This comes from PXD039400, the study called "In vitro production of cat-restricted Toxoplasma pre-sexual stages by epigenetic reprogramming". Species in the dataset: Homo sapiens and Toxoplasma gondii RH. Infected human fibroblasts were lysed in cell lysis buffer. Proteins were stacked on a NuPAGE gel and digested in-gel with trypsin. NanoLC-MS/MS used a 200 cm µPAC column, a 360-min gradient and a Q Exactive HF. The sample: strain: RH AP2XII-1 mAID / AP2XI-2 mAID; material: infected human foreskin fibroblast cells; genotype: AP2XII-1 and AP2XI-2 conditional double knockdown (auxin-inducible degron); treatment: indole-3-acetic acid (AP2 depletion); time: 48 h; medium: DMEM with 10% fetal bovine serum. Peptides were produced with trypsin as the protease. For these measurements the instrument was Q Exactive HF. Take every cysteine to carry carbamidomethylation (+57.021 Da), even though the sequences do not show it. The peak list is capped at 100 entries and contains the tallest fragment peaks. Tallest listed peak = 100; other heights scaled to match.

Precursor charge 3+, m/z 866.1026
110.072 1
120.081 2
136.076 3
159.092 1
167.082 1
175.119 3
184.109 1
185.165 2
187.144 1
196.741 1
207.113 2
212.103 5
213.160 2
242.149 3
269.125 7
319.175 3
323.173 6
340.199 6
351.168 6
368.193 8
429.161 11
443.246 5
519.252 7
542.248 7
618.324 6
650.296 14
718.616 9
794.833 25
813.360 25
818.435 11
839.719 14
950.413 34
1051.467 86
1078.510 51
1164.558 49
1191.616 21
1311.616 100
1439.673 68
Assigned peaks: 110.072 (immonium H), 120.081 (immonium F), 136.076 (immonium Y), 175.119 (y1), 184.109 (int PN-CO), 185.165 (int VL-CO), 207.113 (a2), 212.103 (int PN), 213.160 (int VL), 242.149 (int LQ), 269.125 (int PNG), 319.175 (y3), 368.193 (int PNGV), 519.252 (y5), 650.296 (y6), 813.360 (y7), 950.413 (y8), 1051.467 (y9), 1164.558 (y10), 1311.616 (y11), 1439.673 (y12)
ID: YAPNGVLVETLQFLTHYMAEGSR (probable)
PTMs: none | Chemical formula: C117H178N30O35S | Calculated monoisotopic mass: 2595.2792 Da | Share of listed intensity explained: 70% | Backbone bonds with an ion: 10 of 22 | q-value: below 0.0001 | Protein match: DnaJ domain-containing protein (BN1205_073760, B9PKL4) | Species: Toxoplasma gondii | Precursor neutral mass: 2595.286 Da